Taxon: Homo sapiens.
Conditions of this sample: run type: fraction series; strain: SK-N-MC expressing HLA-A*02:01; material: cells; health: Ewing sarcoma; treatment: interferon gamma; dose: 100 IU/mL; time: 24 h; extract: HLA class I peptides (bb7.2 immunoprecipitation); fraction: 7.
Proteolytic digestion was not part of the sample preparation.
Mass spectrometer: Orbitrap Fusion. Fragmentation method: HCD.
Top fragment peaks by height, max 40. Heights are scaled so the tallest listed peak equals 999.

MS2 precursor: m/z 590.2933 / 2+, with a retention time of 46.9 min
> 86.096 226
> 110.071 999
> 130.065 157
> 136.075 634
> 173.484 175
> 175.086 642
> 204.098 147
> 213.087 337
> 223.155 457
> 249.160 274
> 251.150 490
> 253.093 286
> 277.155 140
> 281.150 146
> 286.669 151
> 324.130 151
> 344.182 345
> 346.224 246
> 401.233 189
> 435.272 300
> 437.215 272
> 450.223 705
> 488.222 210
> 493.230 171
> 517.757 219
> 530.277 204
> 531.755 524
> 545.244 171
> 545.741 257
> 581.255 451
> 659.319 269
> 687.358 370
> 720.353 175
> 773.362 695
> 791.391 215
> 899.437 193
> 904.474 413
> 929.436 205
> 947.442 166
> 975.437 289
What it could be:
1) HLLAHDPDYV | 99%
Elemental formula: C54H78N14O16
Calculated monoisotopic mass: 1178.5720 Da
Precursor mass error: +0.0 ppm
Matched intensity: 57%
Residues the ladder does not order: H1-L2, L3-A4, P7-D8
Annotation:
y2: 281.150
y4: 493.230
y8: 929.436
b2: 251.150
b4: 435.272
b5 2+: 286.669
b6: 687.358
b6 2+: 344.182
b8: 899.437
b8 2+: 450.223
b9 2+: 531.755
b3-H2O: 346.224
a2: 223.155
int(DP): 213.087
int(HD): 253.093
int(AHD): 324.130
int(LAHD): 437.215
imm(L/I): 86.096
imm(H): 110.071
imm(Y): 136.075